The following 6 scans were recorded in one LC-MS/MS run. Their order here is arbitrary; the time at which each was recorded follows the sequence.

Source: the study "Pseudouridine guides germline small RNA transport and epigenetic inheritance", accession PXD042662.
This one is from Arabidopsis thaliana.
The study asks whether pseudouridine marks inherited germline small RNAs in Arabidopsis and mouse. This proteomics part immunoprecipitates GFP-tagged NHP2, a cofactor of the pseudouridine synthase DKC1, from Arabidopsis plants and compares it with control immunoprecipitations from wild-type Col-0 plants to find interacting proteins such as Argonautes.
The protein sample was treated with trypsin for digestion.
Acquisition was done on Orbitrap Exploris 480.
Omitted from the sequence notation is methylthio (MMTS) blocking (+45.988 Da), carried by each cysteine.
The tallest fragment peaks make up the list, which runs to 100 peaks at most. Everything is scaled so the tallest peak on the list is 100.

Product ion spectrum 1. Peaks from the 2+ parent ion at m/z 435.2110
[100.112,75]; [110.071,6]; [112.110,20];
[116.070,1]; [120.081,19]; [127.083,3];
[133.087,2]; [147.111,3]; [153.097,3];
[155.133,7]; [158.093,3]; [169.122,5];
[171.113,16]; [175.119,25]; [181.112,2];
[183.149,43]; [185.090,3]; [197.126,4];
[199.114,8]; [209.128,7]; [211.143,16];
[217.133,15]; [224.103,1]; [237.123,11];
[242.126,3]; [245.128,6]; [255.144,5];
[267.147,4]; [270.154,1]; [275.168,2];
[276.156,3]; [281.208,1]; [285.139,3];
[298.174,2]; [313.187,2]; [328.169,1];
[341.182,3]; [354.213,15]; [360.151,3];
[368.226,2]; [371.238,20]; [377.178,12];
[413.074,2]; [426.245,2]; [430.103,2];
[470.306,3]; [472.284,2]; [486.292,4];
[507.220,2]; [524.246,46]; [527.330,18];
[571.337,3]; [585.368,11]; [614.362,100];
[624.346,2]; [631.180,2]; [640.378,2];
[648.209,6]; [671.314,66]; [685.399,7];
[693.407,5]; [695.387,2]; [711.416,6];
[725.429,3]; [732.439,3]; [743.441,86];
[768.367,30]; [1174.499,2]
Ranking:
* TPFFSDR (very high, 99%)
Peak identities: 120.08 -> imm F, 158.09 -> y1-NH3+, 171.11 -> a2+, 175.12 -> y1+, 328.17 -> b3-H2O+, 360.15 -> y3-NH3+, 377.18 -> y3+, 507.22 -> y4-NH3+, 524.25 -> y4+, 671.31 -> y5+, 768.37 -> y6+
tR = 34.4 min

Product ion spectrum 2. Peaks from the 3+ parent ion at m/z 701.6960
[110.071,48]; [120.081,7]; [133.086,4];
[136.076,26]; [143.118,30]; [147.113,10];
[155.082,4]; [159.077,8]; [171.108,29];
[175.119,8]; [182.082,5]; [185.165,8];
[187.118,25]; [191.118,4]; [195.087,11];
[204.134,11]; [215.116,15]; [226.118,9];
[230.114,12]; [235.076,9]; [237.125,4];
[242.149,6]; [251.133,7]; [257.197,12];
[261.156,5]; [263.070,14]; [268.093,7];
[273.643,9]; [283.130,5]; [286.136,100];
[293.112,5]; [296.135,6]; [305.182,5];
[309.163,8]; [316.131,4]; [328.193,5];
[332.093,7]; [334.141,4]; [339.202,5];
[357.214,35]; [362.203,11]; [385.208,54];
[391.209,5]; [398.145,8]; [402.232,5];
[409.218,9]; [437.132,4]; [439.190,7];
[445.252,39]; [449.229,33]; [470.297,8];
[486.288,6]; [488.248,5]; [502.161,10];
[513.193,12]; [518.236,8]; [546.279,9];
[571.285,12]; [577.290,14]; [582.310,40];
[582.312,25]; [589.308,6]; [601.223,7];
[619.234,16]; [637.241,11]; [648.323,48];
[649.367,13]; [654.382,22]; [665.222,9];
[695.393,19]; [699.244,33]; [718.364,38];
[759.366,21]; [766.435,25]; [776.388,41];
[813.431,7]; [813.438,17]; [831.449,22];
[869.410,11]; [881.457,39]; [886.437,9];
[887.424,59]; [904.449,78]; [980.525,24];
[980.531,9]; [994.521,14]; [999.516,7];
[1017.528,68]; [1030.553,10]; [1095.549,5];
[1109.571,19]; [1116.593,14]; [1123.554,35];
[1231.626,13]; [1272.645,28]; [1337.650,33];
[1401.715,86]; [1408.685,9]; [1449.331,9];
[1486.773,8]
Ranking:
* HGTLHATIYEVDALHGGGVR (very high, 99%)
Peak identities: 110.07 -> imm H, 136.08 -> imm Y, 175.12 -> y1+, 195.09 -> b2+, 273.64 -> b5++, 296.14 -> b3+, 309.16 -> b6++, 391.21 -> b4-H2O+, 409.22 -> b4+, 445.25 -> y5+, 546.28 -> b5+, 582.31 -> y6+, 695.39 -> y7+, 718.36 -> b7+, 766.44 -> y8+, 813.44 -> b8-H2O+, 831.45 -> b8+, 881.46 -> y9+, 980.53 -> y10+, 1109.57 -> y11+, 1123.55 -> b10+, 1272.65 -> y12+, 1337.65 -> b12+, 1408.69 -> b13+, 1486.77 -> y14+
tR = 32.1 min

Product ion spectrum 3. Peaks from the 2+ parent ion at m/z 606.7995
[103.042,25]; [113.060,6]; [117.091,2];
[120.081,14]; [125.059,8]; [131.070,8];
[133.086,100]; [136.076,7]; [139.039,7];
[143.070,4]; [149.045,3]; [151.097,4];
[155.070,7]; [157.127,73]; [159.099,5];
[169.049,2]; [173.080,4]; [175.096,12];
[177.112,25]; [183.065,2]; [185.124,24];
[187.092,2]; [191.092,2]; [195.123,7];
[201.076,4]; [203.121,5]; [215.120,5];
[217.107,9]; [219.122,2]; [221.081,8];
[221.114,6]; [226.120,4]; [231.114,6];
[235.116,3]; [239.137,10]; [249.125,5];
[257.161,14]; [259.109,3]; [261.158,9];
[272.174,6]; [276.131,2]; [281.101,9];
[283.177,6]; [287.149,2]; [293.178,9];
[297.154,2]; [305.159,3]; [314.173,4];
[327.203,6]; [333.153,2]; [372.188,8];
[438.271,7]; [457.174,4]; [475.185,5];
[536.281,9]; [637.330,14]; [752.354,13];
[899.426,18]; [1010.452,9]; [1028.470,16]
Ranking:
* AIEFDTFQNK (very high, 99%)
Peak identities: 120.08 -> imm F, 261.16 -> y2+, 314.17 -> b3+, 372.19 -> y3-NH3+, 536.28 -> y4+, 637.33 -> y5+, 752.35 -> y6+, 899.43 -> y7+, 1010.45 -> y8-H2O+, 1028.47 -> y8+
tR = 44.0 min

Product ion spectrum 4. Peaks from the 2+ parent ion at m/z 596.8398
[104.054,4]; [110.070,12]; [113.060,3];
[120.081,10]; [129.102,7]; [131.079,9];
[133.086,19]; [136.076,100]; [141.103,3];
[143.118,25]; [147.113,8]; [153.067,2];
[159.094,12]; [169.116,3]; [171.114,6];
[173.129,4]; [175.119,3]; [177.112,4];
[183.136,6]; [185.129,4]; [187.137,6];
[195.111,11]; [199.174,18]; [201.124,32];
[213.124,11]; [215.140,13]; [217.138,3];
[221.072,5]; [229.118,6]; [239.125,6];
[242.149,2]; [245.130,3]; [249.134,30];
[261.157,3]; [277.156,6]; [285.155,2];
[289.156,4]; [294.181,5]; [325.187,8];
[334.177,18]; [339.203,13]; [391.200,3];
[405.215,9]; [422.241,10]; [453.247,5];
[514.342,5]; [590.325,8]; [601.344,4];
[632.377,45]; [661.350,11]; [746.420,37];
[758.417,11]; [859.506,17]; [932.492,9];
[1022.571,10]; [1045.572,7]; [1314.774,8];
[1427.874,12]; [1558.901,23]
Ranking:
* GLYINPIQFK (very high, 99%)
Peak identities: 120.08 -> imm F, 129.10 -> y1-H2O+, 136.08 -> imm Y, 143.12 -> a2+, 147.11 -> y1+, 171.11 -> b2+, 242.15 -> int. IQ, 277.16 -> y2-NH3+, 294.18 -> y2+, 325.19 -> int. INP, 334.18 -> b3+, 339.20 -> int. PIQ, 391.20 -> int. YIN, 405.22 -> y3-NH3+, 422.24 -> y3+, 453.25 -> int. NPIQ, 632.38 -> y5+, 746.42 -> y6+, 859.51 -> y7+, 1022.57 -> y8+
tR = 60.5 min

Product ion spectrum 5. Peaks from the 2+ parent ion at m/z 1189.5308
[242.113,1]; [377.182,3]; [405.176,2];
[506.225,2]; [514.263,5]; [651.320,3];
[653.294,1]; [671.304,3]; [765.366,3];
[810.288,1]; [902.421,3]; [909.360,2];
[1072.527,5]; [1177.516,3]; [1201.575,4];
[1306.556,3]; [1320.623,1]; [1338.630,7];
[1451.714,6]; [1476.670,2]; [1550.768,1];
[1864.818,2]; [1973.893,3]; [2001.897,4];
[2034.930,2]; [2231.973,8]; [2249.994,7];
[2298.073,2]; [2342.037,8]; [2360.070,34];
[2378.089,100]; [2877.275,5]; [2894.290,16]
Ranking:
* AGNTFTCSVLHEGLHNHHTEK (high, 90%)
Peak identities: 514.26 -> y4+, 651.32 -> y5+, 765.37 -> y6+, 810.29 -> b8-H2O+, 902.42 -> y7+, 909.36 -> b9-H2O+, 1072.53 -> y9+, 1177.52 -> b11+, 1201.58 -> y10+, 1306.56 -> b12+, 1320.62 -> y11-H2O+, 1338.63 -> y11+, 1451.71 -> y12+, 1476.67 -> b14+, 1550.77 -> y13+, 1864.82 -> b17+, 1973.89 -> a18+, 2001.90 -> b18+, 2034.93 -> y17+, 2231.97 -> b20+, 2249.99 -> y19+, 2378.09 -> p+
tR = 44.9 min

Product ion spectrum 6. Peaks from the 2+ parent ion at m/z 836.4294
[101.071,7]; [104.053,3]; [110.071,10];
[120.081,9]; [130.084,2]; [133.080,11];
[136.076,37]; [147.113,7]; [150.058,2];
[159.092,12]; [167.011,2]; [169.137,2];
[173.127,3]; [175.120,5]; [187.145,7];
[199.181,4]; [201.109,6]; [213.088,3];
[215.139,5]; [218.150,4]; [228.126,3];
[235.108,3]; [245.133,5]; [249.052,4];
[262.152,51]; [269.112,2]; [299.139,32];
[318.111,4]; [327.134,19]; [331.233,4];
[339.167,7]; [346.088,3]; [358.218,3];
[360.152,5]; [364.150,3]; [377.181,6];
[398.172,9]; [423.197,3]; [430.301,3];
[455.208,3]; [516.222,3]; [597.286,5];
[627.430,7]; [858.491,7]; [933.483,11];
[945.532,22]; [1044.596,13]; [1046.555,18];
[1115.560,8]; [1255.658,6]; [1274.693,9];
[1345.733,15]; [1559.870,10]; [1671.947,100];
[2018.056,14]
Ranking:
* YYAETVSALN(deam)EVLAK (high, 90%)
Peak identities: 130.08 -> y1-NH3+, 136.08 -> imm Y, 147.11 -> y1+, 218.15 -> y2+, 299.14 -> a2+, 327.13 -> b2+, 331.23 -> y3+, 364.15 -> int. YAE, 398.17 -> b3+, 430.30 -> y4+, 858.49 -> y8+, 945.53 -> y9+, 1044.60 -> y10+, 1274.69 -> y12+, 1345.73 -> y13+
tR = 68.9 min